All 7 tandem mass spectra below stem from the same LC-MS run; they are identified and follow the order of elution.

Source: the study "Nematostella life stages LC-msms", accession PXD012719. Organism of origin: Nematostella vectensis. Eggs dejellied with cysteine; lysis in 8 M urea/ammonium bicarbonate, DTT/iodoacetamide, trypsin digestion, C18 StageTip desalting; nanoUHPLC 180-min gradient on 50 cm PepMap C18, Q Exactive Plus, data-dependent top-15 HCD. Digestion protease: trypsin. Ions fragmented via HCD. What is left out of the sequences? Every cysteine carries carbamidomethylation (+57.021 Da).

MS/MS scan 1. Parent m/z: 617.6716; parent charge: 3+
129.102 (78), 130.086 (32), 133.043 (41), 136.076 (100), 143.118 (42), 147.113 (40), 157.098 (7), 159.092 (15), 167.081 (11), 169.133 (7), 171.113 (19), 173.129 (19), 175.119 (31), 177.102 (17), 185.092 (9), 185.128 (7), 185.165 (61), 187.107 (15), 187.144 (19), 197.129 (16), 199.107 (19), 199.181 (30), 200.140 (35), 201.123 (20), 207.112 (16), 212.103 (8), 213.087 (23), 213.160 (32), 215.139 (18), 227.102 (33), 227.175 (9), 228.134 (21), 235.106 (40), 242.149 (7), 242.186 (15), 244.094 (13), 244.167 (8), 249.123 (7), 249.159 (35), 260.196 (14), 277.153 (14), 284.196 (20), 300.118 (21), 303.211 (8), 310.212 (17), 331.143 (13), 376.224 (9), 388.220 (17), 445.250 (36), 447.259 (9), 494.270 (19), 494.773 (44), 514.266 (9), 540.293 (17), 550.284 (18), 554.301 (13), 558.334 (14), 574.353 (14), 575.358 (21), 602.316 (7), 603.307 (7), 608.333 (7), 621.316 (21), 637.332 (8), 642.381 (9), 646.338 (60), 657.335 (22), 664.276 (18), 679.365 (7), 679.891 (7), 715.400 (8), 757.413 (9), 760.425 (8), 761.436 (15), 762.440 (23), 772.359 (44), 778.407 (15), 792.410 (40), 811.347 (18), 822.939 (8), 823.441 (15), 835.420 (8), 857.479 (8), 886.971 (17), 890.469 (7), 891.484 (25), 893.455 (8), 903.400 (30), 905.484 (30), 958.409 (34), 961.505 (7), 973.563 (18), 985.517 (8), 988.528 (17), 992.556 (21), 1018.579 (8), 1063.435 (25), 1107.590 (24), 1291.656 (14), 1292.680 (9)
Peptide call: IVYALPDSPDGNHVLLK (confidence 99%)
Peak identities: [(129.102, "y1-H2O"), (130.086, "y1-NH3"), (136.076, "imm(Y)"), (147.113, "y1"), (185.165, "a2"), (187.144, "y3^2"), (213.160, "b2"), (242.186, "y2-H2O"), (260.196, "y2"), (300.118, "PDS internal"), (376.224, "b3"), (447.259, "b4"), (540.293, "y10^2"), (637.332, "y12-H2O^2"), (646.338, "y12^2"), (992.556, "y9"), (1291.656, "y12")]

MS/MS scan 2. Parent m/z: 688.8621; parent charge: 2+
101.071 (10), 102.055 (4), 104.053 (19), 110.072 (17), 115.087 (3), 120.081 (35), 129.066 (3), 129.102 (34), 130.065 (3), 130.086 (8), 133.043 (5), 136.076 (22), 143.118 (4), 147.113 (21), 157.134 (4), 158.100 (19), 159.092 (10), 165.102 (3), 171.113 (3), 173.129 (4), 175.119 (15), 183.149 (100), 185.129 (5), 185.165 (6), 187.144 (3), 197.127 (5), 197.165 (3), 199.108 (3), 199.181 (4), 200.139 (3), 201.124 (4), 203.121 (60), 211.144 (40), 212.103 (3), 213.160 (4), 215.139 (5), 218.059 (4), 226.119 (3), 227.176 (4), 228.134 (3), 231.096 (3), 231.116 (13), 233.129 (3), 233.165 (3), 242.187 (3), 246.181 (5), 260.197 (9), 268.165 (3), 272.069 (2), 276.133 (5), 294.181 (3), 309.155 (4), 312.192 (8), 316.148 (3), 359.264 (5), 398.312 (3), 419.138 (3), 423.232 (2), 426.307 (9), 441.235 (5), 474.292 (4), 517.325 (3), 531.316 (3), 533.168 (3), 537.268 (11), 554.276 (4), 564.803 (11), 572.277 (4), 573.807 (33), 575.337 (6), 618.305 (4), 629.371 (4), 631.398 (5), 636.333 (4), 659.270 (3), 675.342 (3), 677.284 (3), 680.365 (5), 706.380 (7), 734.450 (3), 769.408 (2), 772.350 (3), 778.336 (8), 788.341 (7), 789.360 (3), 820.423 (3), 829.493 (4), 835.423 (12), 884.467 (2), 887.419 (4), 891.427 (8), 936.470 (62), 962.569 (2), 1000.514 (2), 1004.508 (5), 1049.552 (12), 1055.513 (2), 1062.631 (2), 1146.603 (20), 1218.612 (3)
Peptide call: MVPITEMTDVLK (confidence 99%)
Peak identities: [(102.055, "imm(E)"), (104.053, "imm(M)"), (129.102, "y1-H2O"), (130.086, "y1-NH3"), (147.113, "y1"), (203.121, "a2"), (231.116, "b2"), (242.187, "y2-H2O"), (260.197, "y2"), (294.181, "PIT-H2O internal"), (312.192, "PIT internal"), (316.148, "TDV internal"), (359.264, "y3"), (441.235, "PITE internal"), (474.292, "y4"), (564.803, "y10-H2O^2"), (572.277, "PITEM internal"), (573.807, "y10^2"), (575.337, "y5"), (706.380, "y6"), (835.423, "y7"), (936.470, "y8"), (1049.552, "y9"), (1146.603, "y10")]

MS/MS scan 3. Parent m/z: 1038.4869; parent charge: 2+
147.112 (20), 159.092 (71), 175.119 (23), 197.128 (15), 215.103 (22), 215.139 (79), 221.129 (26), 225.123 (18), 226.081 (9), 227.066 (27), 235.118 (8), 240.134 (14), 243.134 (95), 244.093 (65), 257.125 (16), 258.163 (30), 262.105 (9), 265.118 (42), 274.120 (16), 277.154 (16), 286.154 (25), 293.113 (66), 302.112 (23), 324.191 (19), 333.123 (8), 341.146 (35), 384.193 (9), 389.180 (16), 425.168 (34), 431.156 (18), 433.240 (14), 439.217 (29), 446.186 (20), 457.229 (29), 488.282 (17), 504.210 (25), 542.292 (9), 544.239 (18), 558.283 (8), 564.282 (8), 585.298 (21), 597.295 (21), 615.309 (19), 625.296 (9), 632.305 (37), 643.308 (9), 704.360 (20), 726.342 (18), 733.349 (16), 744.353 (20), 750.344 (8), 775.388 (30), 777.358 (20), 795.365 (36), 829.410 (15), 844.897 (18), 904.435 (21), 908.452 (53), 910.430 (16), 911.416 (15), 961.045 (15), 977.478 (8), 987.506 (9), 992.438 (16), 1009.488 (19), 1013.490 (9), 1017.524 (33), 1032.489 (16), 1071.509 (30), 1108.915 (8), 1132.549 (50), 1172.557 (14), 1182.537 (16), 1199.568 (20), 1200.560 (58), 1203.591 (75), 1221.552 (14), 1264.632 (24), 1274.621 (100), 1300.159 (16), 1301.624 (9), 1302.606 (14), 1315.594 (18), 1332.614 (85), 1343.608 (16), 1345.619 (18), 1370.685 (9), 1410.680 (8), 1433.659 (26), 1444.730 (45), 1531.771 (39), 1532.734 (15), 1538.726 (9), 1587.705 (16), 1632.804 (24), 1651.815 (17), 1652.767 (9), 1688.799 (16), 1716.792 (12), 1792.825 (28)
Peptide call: ELVDWTPNEYKYIYEN (confidence 99%)
Peak identities: [(159.092, "imm(W)"), (215.139, "a2"), (225.123, "b2-H2O"), (243.134, "b2"), (244.093, "y2-H2O"), (262.105, "y2"), (324.191, "b3-H2O"), (341.146, "PNE internal"), (425.168, "y3"), (439.217, "b4-H2O"), (457.229, "b4"), (504.210, "PNEY internal"), (625.296, "b5-H2O"), (632.305, "PNEYK internal"), (643.308, "b5"), (726.342, "b6-H2O"), (744.353, "b6"), (795.365, "PNEYKY internal"), (829.410, "y6"), (1315.594, "y10-NH3"), (1332.614, "y10"), (1433.659, "y11"), (1538.726, "b12"), (1651.815, "b13")]

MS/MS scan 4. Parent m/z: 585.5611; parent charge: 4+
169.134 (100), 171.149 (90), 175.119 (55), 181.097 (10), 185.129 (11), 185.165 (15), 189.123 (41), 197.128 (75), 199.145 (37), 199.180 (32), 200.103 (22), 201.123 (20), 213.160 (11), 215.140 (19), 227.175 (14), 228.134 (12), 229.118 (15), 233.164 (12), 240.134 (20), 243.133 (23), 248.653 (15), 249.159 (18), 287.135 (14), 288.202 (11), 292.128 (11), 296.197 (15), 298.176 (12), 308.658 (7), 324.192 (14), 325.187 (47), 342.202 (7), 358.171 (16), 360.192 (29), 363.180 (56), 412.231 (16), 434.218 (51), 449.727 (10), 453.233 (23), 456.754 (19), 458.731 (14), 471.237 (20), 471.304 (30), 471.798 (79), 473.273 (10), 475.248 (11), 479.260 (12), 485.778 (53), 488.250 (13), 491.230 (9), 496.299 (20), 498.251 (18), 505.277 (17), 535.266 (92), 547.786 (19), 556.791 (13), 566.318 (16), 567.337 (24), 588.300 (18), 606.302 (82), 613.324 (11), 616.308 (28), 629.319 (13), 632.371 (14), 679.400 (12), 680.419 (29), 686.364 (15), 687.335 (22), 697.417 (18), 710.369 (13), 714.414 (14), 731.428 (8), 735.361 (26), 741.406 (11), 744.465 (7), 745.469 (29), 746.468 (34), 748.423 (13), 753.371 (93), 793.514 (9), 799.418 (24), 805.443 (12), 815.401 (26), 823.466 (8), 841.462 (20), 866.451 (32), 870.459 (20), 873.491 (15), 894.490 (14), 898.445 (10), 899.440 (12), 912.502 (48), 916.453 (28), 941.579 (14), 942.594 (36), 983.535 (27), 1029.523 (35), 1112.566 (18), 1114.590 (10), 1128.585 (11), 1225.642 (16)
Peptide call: VVPVQYQAQTPVYLFATAGMR (confidence 99%)
Peak identities: [(171.149, "a2"), (175.119, "y1"), (199.145, "b2"), (296.197, "b3"), (298.176, "TPV internal"), (325.187, "PVQ internal"), (360.192, "PVY internal"), (363.180, "y3"), (434.218, "y4"), (473.273, "PVYL internal"), (488.250, "PVQY internal"), (535.266, "y5"), (606.302, "y6"), (613.324, "y11^2"), (616.308, "PVQYQ internal"), (735.361, "y7-H2O"), (753.371, "y7"), (866.451, "y8"), (1029.523, "y9"), (1114.590, "b10"), (1128.585, "y10"), (1225.642, "y11")]
Probable co-eluting peptide: ELVEIISGAAAV (2+), giving y2 189.123, b2 243.133, b3 342.202, y6 475.248, b6 697.417, b8 841.462, b9 912.502, b10 983.535

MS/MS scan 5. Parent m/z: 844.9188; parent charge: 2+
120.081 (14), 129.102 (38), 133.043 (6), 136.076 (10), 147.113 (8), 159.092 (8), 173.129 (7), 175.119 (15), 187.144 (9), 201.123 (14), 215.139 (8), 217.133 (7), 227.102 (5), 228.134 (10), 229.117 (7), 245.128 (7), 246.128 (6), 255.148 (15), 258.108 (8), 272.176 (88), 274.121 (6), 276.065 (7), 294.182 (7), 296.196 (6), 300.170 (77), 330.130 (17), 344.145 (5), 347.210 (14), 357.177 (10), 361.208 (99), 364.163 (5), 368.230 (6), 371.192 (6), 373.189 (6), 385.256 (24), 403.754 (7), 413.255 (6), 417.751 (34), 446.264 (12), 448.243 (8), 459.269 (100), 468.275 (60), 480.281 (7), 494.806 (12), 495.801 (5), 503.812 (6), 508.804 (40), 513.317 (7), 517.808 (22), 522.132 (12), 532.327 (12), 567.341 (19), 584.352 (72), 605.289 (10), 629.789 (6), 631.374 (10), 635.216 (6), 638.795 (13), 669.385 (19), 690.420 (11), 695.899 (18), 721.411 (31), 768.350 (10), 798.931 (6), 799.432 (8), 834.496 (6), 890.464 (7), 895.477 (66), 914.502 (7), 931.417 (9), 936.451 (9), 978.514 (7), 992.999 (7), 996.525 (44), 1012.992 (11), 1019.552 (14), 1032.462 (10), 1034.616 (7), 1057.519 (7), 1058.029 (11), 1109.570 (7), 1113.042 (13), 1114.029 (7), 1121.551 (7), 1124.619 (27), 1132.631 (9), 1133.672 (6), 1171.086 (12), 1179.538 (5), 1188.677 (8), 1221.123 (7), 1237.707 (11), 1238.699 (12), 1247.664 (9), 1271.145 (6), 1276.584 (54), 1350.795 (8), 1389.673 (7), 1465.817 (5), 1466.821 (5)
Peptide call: WIIPFTYYTQNDK (confidence 99%)
Peak identities: [(120.081, "imm(F)"), (129.102, "y1-H2O"), (136.076, "imm(Y)"), (147.113, "y1"), (159.092, "imm(W)"), (272.176, "a2"), (300.170, "b2"), (385.256, "a3"), (413.255, "b3"), (605.289, "y5"), (629.789, "y10-H2O^2"), (638.795, "y10^2"), (768.350, "y6"), (931.417, "y7"), (1032.462, "y8"), (1179.538, "y9"), (1276.584, "y10"), (1389.673, "y11")]

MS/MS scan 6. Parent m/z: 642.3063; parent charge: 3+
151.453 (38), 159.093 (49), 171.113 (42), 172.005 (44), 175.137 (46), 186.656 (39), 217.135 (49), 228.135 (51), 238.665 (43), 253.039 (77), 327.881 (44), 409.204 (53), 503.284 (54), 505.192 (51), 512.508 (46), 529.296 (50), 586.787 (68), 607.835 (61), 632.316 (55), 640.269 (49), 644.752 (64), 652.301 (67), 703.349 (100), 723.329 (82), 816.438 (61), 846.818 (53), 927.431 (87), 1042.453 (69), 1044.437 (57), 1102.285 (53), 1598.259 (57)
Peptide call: INWENILDGFADQFDK (confidence 90%)
Peak identities: [(159.093, "imm(W)"), (228.135, "b2"), (409.204, "y3"), (640.269, "b5-NH3"), (652.301, "y5"), (723.329, "y6"), (927.431, "y8"), (1042.453, "y9")]

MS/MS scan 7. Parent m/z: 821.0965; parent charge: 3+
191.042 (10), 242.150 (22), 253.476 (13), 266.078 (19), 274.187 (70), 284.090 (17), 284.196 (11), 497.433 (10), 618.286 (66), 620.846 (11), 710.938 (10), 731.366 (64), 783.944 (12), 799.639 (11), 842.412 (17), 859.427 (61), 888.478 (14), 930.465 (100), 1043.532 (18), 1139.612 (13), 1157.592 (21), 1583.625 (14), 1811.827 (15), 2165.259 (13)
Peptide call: GLLQYEALMALTNLAQLNDDVR (confidence 90%)
Peak identities: [(242.150, "LQ internal"), (274.187, "y2"), (284.196, "b3"), (618.286, "y5"), (731.366, "y6"), (842.412, "y7-NH3"), (859.427, "y7"), (888.478, "b8"), (930.465, "y8"), (1043.532, "y9"), (1157.592, "y10")]